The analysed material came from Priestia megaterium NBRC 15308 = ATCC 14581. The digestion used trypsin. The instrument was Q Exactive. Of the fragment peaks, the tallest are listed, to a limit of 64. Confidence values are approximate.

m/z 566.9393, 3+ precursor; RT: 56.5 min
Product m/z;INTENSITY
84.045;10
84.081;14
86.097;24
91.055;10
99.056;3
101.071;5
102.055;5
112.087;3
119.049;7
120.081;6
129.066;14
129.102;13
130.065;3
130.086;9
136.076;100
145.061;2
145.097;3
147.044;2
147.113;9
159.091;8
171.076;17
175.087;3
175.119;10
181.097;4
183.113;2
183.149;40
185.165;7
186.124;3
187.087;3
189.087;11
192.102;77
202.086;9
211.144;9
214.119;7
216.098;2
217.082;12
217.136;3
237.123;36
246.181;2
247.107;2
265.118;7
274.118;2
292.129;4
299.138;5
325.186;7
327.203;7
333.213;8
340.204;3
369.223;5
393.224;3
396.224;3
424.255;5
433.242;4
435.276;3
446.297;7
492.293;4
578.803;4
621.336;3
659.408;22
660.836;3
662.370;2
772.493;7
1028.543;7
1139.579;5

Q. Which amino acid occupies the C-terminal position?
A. Arginine (R)

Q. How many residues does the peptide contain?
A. A total of 13 residues.

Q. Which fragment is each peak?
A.
imm(Q-NH3)	84.045
imm(Q)	101.071
imm(R-NH3)	112.087
imm(Y)	136.076
imm(W)	159.091
y1	175.119
a2	189.087
b2	217.082
y6++	340.204
y3	369.223
y7++	433.242
y9++	578.803
y6-NH3	662.370
y8	1028.543
y9-NH3	1139.579

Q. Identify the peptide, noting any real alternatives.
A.
- TDYYQYWGPRPPR | 0.99

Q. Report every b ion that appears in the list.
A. b2.